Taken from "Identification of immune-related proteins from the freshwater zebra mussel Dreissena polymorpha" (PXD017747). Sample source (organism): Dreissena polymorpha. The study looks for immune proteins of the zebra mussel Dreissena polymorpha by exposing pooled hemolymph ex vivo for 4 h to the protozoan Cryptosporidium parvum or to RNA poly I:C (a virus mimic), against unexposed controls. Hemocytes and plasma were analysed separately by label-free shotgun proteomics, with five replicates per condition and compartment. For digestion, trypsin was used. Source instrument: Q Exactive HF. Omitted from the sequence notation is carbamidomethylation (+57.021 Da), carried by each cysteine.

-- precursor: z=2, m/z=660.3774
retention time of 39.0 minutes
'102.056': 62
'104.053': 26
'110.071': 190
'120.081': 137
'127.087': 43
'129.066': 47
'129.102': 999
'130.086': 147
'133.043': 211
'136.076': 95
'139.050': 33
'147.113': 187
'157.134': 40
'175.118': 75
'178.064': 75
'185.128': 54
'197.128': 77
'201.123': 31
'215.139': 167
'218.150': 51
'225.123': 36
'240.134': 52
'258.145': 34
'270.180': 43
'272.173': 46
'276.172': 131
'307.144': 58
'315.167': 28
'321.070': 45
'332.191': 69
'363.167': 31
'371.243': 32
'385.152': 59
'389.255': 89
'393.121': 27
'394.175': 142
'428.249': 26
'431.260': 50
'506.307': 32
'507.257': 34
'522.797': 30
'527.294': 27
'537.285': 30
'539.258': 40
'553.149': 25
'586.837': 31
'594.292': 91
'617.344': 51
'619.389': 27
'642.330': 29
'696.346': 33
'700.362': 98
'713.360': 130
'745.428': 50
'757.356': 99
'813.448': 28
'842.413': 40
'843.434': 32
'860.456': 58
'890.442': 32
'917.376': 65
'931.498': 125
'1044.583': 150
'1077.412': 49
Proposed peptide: FKIADKWVNAK
ID confidence: secure, 99%
Chemical formula: C63H98N16O15
Explained intensity: 48%
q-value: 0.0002
Source protein: RRM domain-containing protein (DPMN_017848, A0A9D4S7U8)
Neutral mass: 1318.740 Da
Order not fixed by the main ion series: none
Ions assigned:
'102.056': 62 none
'104.053': 26 none
'110.071': 190 none
'120.081': 137 imm. F
'127.087': 43 none
'129.066': 47 none
'129.102': 999 y1-H2O
'130.086': 147 y1-NH3
'133.043': 211 none
'136.076': 95 none
'139.050': 33 none
'147.113': 187 y1
'157.134': 40 none
'175.118': 75 none
'178.064': 75 none
'185.128': 54 none
'197.128': 77 none
'201.123': 31 y2-NH3
'215.139': 167 none
'218.150': 51 y2
'225.123': 36 none
'240.134': 52 none
'258.145': 34 none
'270.180': 43 none
'272.173': 46 none
'276.172': 131 b2
'307.144': 58 none
'315.167': 28 y3-NH3
'321.070': 45 none
'332.191': 69 y3
'363.167': 31 none
'371.243': 32 b3-H2O
'385.152': 59 none
'389.255': 89 b3
'393.121': 27 none
'394.175': 142 none
'428.249': 26 int. KIAD
'431.260': 50 y4
'506.307': 32 none
'507.257': 34 none
'522.797': 30 y9++
'527.294': 27 none
'537.285': 30 none
'539.258': 40 none
'553.149': 25 none
'586.837': 31 y10++
'594.292': 91 none
'617.344': 51 y5
'619.389': 27 none
'642.330': 29 none
'696.346': 33 none
'700.362': 98 none
'713.360': 130 none
'745.428': 50 y6
'757.356': 99 none
'813.448': 28 none
'842.413': 40 none
'843.434': 32 y7-NH3
'860.456': 58 y7
'890.442': 32 none
'917.376': 65 none
'931.498': 125 y8
'1044.583': 150 y9
'1077.412': 49 none